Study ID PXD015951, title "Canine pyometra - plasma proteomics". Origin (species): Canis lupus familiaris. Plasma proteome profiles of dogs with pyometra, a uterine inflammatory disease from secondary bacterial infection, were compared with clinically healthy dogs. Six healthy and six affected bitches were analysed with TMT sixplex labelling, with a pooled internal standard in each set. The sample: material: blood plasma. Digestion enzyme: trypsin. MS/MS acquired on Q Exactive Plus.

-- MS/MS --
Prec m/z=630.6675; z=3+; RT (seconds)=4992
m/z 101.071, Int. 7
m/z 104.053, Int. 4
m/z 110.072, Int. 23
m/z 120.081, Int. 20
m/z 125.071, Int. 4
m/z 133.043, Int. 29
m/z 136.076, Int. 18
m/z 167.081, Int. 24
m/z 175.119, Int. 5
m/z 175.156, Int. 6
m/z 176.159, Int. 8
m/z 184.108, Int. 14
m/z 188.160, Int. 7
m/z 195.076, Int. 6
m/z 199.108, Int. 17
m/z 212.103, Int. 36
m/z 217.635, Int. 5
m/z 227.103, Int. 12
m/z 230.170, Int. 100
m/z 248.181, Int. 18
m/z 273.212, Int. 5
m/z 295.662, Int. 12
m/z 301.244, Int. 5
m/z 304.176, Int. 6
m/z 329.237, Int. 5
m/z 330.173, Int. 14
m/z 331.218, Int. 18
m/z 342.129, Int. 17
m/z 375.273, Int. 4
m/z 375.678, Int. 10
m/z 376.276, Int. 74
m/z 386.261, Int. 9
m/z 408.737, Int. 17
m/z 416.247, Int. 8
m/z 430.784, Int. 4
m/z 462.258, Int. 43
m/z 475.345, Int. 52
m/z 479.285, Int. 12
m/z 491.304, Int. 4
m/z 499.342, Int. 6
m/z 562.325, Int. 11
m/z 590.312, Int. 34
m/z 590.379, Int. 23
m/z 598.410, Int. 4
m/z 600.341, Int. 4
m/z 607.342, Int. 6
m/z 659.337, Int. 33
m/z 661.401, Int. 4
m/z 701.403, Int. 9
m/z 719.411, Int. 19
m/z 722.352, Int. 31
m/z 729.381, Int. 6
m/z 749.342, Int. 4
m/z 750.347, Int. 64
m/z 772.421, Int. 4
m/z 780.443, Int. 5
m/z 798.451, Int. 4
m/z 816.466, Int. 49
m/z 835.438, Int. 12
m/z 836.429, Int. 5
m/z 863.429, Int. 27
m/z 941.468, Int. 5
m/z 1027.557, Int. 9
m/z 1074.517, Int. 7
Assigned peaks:
- 101.071: imm. Q
- 104.053: imm. M
- 133.043: imm. C(cam)
- 184.108: int(PN-CO)
- 199.108: int(PE-CO)
- 212.103: int(PN)
- 227.103: int(PE)
- 230.170: intact tag
- 331.218: b1
- 342.129: int(PED)
- 376.276: y1
- 408.737: y5^2
- 462.258: b2
- 475.345: y2
- 562.325: a3
- 590.312: b3
- 701.403: y4-H2O
- 719.411: y4
- 722.352: a4
- 750.347: b4
- 798.451: y5-H2O
- 816.466: y5
- 835.438: a5
- 863.429: b5
- 1027.557: y7
- 1074.517: b7
Candidate: [TMT6plex]-TMQC[Carbamidomethyl]LPNPEDVK[TMT6plex] (firm, 99%)
Backbone bonds with an ion: 9 of 11
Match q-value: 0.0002
Measured neutral mass: 1888.981 Da
Order not fixed by the main ion series: P6-N7, E9-D10